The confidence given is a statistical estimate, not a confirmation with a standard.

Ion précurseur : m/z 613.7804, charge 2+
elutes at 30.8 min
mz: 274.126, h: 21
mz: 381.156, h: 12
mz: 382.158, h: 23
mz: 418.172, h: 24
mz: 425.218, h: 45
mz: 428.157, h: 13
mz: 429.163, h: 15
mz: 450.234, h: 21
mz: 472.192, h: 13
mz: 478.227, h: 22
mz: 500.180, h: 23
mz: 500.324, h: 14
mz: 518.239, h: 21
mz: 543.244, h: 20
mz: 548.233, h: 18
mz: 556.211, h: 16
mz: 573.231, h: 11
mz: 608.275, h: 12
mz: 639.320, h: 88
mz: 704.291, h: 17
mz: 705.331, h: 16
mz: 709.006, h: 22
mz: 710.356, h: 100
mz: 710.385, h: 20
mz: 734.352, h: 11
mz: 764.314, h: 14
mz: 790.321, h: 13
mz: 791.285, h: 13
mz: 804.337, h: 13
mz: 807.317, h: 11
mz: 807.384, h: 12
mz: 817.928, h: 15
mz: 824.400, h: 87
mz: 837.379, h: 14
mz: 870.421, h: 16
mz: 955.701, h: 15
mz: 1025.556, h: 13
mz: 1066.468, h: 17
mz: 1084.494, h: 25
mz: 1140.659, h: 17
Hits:
- AAEMNADVFMK [99%]
Modifications: none
Theoretical neutral mass: 1225.5471 Da
Precursor mass error: -0.7 ppm
Matched intensity: 46%
Cleavages seen: 6 of 10
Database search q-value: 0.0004
Protein: UMP kinase (CHLRE_02g093950v5, A0A2K3E1F3)
Species: Chlamydomonas reinhardtii
Residues the ladder does not order: D7-V8, F9-K11
Ion assignments:
m/z 425.218: y3
m/z 478.227: y8 2+
m/z 500.180: b5-NH3
m/z 639.320: y5
m/z 710.356: y6
m/z 807.384: y7-NH3
m/z 824.400: y7
m/z 1066.468: y9-H2O
m/z 1084.494: y9

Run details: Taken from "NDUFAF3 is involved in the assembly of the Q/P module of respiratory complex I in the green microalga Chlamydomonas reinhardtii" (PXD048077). The sample is from Chlamydomonas reinhardtii. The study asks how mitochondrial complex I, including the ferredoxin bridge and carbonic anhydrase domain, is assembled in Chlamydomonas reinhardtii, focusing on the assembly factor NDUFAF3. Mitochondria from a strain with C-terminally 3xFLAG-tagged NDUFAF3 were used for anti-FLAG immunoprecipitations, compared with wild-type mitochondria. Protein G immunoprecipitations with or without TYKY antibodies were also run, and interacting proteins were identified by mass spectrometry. The sample: material: purified mitochondria; extract: immunoprecipitation eluate. Digest: trypsin. These spectra were measured on Q Exactive.